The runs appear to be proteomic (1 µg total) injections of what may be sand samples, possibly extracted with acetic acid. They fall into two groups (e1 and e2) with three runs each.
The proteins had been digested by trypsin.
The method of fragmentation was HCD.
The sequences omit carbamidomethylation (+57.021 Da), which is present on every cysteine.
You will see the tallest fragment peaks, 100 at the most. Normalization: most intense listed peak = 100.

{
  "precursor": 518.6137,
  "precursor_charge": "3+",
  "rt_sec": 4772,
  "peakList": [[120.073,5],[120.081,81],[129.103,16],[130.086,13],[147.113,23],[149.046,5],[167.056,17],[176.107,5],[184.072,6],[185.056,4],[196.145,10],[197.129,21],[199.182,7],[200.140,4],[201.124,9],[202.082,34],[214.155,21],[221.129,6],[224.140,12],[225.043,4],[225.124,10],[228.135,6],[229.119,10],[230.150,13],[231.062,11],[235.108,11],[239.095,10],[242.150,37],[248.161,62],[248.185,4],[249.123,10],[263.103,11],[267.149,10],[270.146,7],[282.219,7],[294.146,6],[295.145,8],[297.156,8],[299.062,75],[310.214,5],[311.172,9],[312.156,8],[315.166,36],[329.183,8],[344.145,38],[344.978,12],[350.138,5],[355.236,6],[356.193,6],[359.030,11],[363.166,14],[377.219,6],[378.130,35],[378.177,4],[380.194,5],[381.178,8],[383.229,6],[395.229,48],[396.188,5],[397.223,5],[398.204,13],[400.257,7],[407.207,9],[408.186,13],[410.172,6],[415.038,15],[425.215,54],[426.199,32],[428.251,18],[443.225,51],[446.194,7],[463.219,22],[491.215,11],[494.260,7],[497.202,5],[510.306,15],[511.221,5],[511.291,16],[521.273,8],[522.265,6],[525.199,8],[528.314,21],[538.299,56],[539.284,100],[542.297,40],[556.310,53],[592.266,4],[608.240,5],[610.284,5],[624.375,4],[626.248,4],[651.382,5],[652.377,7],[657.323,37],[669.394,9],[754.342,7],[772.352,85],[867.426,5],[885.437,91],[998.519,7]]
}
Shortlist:
* QLSNLLLDDFFTK, 99%
Precursor mass error: +3.6 ppm | Cleavages seen: 11 of 12 | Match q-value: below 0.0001 | Residues whose order the peaks leave open: Q1-L2
Peak labels: 539.284 -> b5-NH3, 885.437 -> y7, 772.352 -> y6, 120.081 -> Imm-F, 248.161 -> y2, 538.299 -> b5-H2O, 425.215 -> b4-H2O, 556.310 -> b5, 443.225 -> b4, 395.229 -> y3, 542.297 -> y4, 344.145 -> LDD internal, 242.150 -> b2, 657.323 -> y5, 315.166 -> LSN internal, 378.130 -> DDF internal, 202.082 -> SN internal, 426.199 -> b4-NH3, 147.113 -> y1, 214.155 -> a2, 528.314 -> a5, 428.251 -> LSNL internal, 129.103 -> y1-H2O, 130.086 -> y1-NH3, 230.150 -> y2-H2O, 224.140 -> b2-H2O, 491.215 -> LDDF internal, 235.108 -> DF-CO internal, 263.103 -> DF internal, 231.062 -> DD internal, 267.149 -> FF-CO internal, 249.123 -> FT internal, 229.119 -> LD internal, 225.124 -> b2-NH3, 311.172 -> b3-H2O, 201.124 -> LS internal, 669.394 -> b6, 297.156 -> LSN-H2O internal, 329.183 -> b3, 525.199 -> DDFF internal, 312.156 -> b3-NH3, 295.145 -> FF internal, 998.519 -> y8, 754.342 -> y6-H2O, 377.219 -> y3-H2O, 228.135 -> NL internal, 221.129 -> FT-CO internal, 184.072 -> SN-H2O internal, 410.172 -> DFF internal, 867.426 -> y7-H2O, 651.382 -> b6-H2O, 511.221 -> DFFT internal, 200.140 -> NL-CO internal